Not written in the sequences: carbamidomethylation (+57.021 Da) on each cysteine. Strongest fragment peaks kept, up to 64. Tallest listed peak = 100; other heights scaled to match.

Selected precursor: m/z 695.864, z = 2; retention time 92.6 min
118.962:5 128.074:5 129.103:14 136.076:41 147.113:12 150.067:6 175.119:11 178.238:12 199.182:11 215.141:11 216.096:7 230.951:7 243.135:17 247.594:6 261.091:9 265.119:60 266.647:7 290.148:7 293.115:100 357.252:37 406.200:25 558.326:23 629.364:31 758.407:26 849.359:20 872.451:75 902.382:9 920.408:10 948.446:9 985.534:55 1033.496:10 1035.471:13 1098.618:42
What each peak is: 129.103 is y1-H2O, 136.076 is Imm-Y, 147.113 is y1, 215.141 is EI-CO internal, 243.135 is EI internal, 265.119 is a2, 293.115 is b2, 357.252 is y3, 406.200 is b3, 558.326 is y6, 629.364 is y7, 758.407 is y8, 872.451 is y9, 985.534 is y10, 1098.618 is y11
Sequences that fit:
1. YEILNEAGGSPIK	secure
Formula: C62H99N15O21
Calculated monoisotopic mass: 1389.7140 Da
Protein: Cuticlin-4 (cut-4, Q19053)

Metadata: Derived from Caenorhabditis elegans. Experimental condition: material: whole body; genotype: wild type; treatment: Escherichia coli OP50 (control); time: 12 h post L4 (young adult); medium: peptone-free medium plates. The sample was digested using trypsin. Fragmentation by HCD; spectra measured on Orbitrap Fusion Lumos.